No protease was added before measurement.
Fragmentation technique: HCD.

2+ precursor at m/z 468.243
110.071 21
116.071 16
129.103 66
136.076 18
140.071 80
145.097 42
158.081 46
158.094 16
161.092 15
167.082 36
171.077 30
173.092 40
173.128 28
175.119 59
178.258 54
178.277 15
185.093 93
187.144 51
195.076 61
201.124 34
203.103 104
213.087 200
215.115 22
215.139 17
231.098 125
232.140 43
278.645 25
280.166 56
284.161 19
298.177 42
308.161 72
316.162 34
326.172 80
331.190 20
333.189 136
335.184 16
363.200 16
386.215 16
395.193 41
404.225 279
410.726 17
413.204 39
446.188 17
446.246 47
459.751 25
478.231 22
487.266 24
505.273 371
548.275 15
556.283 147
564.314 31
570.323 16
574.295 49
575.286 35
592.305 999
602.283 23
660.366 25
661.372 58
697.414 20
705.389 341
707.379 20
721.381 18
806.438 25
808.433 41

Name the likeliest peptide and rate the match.
ETISTATGR
Est. probability: 0.99

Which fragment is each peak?
TA-CO internal at 145.097, y1-NH3 at 158.094, TA internal at 173.092, IS-CO internal at 173.128, y1 at 175.119, TI-CO internal at 187.144, IS internal at 201.124, a2 at 203.103, b2-H2O at 213.087, y2-NH3 at 215.115, TI internal at 215.139, b2 at 231.098, y2 at 232.140, y3-NH3 at 316.162, b3-H2O at 326.172, y3 at 333.189, y4-H2O at 386.215, y4 at 404.225, b4-H2O at 413.204, y5-H2O at 487.266, y5 at 505.273, y6-H2O at 574.295, y6 at 592.305, y7 at 705.389, y8 at 806.438

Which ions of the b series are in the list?
b2.

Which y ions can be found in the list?
y1, y2, y3, y4, y5, y6, y7 and y8.